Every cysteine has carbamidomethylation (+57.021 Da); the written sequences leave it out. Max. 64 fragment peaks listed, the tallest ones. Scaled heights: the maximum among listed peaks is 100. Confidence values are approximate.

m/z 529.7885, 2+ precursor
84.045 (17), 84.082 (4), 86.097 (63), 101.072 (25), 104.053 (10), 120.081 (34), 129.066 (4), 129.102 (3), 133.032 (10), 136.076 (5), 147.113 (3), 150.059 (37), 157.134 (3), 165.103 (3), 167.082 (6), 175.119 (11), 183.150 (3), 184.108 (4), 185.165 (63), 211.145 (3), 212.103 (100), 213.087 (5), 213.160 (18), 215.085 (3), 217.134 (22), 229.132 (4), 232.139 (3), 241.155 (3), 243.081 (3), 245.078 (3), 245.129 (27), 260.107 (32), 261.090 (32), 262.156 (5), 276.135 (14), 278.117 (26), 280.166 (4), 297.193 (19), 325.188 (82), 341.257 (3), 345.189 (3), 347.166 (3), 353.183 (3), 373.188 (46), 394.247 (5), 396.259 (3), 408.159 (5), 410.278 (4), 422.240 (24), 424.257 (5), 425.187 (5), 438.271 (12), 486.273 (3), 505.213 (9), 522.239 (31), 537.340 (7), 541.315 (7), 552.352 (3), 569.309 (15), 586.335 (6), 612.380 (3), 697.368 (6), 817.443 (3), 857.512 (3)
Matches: {"LVPNIPFQM": "99%"}
Elemental formula: C50H79N11O12S
Cleavages seen: 6 of 8
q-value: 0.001
Protein match: Pyruvate carboxylase (SMACR_05967, A0A8S8ZUM7)
Protein's organism: Sordaria macrospora
Precursor neutral mass: 1057.562 Da
Cleavage: one end was not made by the enzyme
Residues whose order the peaks leave open: L1-V2, P3-N4
Annotated peaks:
325.188 → int PNI
185.165 → a2+
86.097 → immonium L/I
373.188 → int PFQ
150.059 → y1+
120.081 → immonium F
261.090 → y2-NH3+
260.107 → y2-H2O+
522.239 → y4+
278.117 → y2+
101.072 → immonium Q
422.240 → int PNIP
213.160 → b2+
84.045 → immonium Q-NH3
569.309 → int PNIPF
104.053 → immonium M
505.213 → y4-NH3+
537.340 → b5+
697.368 → int PNIPFQ
424.257 → b4+
425.187 → y3+
408.159 → y3-NH3+
486.273 → int IPFQ
396.259 → a4+

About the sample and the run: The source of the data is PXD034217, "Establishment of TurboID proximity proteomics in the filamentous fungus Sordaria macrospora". The sample is from Sordaria macrospora. The sample: material: mycelium; medium: Sordaria Westergaard's medium with 50 nM biotin and 40 mg/L arginine; time: 4 days growth; treatment: biotin boost 10 µM, 30 min; extract: biotin affinity purification (Strep-Tactin). The peptides result from digestion with trypsin. The instrument used was Q Exactive HF. Note that fragments of known charge are reported as if singly charged.